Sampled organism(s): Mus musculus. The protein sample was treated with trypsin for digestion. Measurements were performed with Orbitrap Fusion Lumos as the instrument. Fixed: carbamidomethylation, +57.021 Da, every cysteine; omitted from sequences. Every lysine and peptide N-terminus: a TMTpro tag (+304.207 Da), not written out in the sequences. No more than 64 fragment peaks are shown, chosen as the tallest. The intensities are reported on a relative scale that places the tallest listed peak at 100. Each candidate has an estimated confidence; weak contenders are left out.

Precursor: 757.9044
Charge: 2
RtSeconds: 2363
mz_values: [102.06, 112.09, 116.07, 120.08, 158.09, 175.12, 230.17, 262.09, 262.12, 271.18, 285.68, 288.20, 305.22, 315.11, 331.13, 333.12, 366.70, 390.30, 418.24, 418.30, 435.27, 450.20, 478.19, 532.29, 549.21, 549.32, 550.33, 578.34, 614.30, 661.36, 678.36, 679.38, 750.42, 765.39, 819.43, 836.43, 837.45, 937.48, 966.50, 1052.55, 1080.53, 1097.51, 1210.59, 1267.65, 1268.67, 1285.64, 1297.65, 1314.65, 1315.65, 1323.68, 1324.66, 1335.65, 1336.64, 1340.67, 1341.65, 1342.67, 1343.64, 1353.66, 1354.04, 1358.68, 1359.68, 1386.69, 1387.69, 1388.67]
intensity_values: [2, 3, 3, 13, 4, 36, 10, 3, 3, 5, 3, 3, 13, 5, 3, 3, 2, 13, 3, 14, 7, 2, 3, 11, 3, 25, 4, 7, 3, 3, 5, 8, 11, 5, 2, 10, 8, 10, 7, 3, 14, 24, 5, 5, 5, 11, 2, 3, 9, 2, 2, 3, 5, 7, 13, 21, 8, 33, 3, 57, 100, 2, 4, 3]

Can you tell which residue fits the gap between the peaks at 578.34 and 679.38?
A residue mass of 101.05, that of threonine (T), matches the observed gap of 101.04.

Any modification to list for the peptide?
Negative.

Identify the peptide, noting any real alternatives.
- ICTASENFLR: firm

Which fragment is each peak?
y1	175.12
y4	549.32
y9	1097.51
b1	418.30
b7	1080.53
Imm-F	120.08
a1	390.30
tag ion	305.22
b4	750.42
y4-NH3	532.29
y8	937.48
y7	836.43
b5	837.45
b3	679.38
b2	578.34
b6	966.50
y3	435.27
y2-NH3	271.18
y5	678.36
internal-CTA-H2O	315.11
b8-NH3	1210.59
y6	765.39
y1-NH3	158.09
internal-CTA	333.12
Imm-R-NH3	112.09
y2	288.20
internal-CT	262.09
internal-SENF	478.19
internal-SEN	331.13
b3-H2O	661.36
y3-NH3	418.24
internal-NF	262.12
Imm-E	102.06
b5-H2O	819.43
b9-NH3	1323.68

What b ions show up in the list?
b1, b2, b3, b4, b5, b6 and b7.

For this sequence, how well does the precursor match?
Calculated m/z: 757.9015; error: +3.9 ppm.